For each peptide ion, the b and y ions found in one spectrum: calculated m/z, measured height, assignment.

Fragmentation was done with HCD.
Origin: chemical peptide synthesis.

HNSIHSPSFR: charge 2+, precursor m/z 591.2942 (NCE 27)
  930.479   100 (y8)
  252.109   91 (b2)
  522.765   88 (y9++)
  730.363   63 (y6)
  1044.522   41 (y9)
  506.272   27 (y4)
  843.447   25 (y7)
  452.225   24 (b4)
  589.284   19 (b5)
  339.141   15 (b3)
  175.119   14 (y1)
  676.316   14 (b6)
  1007.469   9 (b9)
  365.685   7 (y6++)

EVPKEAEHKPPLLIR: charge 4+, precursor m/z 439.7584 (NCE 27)
  509.972   100 (y13+++)
  354.742   43 (y6++)
  401.287   37 (y3)
  708.477   36 (y6)
  288.203   17 (y2)
  651.880   11 (y11++)
  611.424   11 (y5)
  229.118   7 (b2)
  175.119   7 (y1)
  487.319   7 (y8++)
  715.928   7 (y12++)
  514.371   7 (y4)
  477.621   6 (y12+++)
  418.789   6 (y7++)
  587.359   4 (y10++)
  306.216   4 (y5++)
  325.215   3 (y8+++)
  201.147   2 (y3++)
  542.995   2 (y14+++)
  391.908   2 (y10+++)
  551.840   1 (y9++)
  836.572   1 (y7)
  434.922   1 (y11+++)

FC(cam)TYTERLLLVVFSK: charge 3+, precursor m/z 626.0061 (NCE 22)
  784.956   100 (y13++)
  308.106   28 (b2)
  864.971   18 (y14++)
  734.432   16 (y12++)
  652.900   9 (y11++)
  692.434   8 (y6)
  592.792   5 (b9++)
  536.250   4 (b8++)
  649.334   4 (b10++)
  409.154   3 (b3)
  602.377   2 (y10++)
  480.282   2 (y4)
  698.868   2 (b11++)
  479.708   2 (b7++)
  805.518   2 (y7)
  381.213   2 (y3)
  234.145   1 (y2)
  147.113   1 (y1)
  537.855   1 (y9++)
  748.403   1 (b12++)
  1071.493   1 (b8)
  918.602   1 (y8)
  346.721   1 (y6++)
  1184.577   1 (b9)
  673.265   1 (b5)
  572.217   1 (b4)

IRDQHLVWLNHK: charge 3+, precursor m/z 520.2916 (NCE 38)
  650.337   100 (b5)
  325.672   74 (b5++)
  513.278   56 (b4)
  697.378   36 (y5)
  147.113   32 (y1)
  385.219   31 (b3)
  382.214   25 (b6++)
  796.446   23 (y6)
  284.172   19 (y2)
  511.299   18 (y4)
  398.215   8 (y3)
  270.192   7 (b2)
  524.788   7 (b8++)
  862.489   7 (b7)
  581.330   7 (b9++)

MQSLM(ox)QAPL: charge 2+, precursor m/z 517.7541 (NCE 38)
  229.155   100 (y2)
  132.102   27 (y1)
  347.138   16 (b3)
  460.222   9 (b4)
  260.106   9 (b2)
  607.258   6 (b5)
  775.402   5 (y7)

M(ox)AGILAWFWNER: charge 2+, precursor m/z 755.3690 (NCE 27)
  1121.553   100 (y8)
  1008.469   88 (y7)
  937.432   67 (y6)
  219.080   43 (b2)
  389.185   42 (b4)
  751.352   39 (y5)
  276.101   29 (b3)
  1291.658   27 (y10)
  604.284   22 (y4)
  502.269   15 (b5)
  1234.637   13 (y9)
  573.307   12 (b6)
  418.204   10 (y3)
  759.386   5 (b7)
  1362.695   5 (y11)
  175.119   5 (y1)
  304.162   3 (y2)
  906.454   3 (b8)
  1092.534   1 (b9)
  561.280   1 (y8++)